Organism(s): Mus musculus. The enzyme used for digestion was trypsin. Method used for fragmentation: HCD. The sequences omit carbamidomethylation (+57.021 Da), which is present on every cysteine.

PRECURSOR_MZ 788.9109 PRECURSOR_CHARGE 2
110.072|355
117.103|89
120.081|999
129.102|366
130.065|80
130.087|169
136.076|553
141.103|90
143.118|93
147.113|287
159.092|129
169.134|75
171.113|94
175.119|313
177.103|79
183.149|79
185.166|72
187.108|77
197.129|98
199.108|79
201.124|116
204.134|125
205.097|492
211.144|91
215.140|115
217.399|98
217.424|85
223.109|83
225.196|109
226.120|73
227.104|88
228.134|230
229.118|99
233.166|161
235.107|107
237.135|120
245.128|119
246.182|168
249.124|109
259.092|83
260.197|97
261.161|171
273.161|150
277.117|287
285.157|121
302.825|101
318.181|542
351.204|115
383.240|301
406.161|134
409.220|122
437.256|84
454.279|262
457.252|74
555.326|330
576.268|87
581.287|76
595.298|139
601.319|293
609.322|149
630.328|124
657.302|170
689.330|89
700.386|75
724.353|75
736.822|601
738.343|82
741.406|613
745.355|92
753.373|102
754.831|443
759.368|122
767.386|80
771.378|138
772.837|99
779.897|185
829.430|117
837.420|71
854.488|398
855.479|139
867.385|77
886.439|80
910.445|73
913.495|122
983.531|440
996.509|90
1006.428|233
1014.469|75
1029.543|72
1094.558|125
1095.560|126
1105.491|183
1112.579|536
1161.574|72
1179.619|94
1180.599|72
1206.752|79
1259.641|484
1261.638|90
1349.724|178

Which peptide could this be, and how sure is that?
FGLFEELWTAHVK [99%]

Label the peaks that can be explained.
110.072 [immonium H]; 120.081 [immonium F]; 129.102 [y1-H2O]; 130.087 [y1-NH3]; 143.118 [internal GL-CO]; 147.113 [y1]; 159.092 [immonium W]; 171.113 [internal GL]; 177.103 [a2]; 205.097 [b2]; 233.166 [internal LF-CO]; 237.135 [internal HV]; 246.182 [y2]; 249.124 [internal FE-CO]; 259.092 [internal EE]; 261.161 [internal LF]; 277.117 [internal FE]; 318.181 [b3]; 383.240 [y3]; 406.161 [internal FEE]; 409.220 [internal TAHV]; 437.256 [y4-NH3]; 454.279 [y4]; 555.326 [y5]; 630.328 [y10 2+]; 741.406 [y6]; 854.488 [y7]; 983.531 [y8]; 1094.558 [y9-H2O]; 1095.560 [y9-H2O iso1]; 1112.579 [y9]; 1259.641 [y10]

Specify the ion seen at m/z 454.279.
Identity of m/z 454.279: y4 - the last 4 residues (AHVK), charge 1+.

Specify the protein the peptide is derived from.
Threonine--tRNA ligase, mitochondrial (Tars2, Q3UQ84), residues 41 to 53.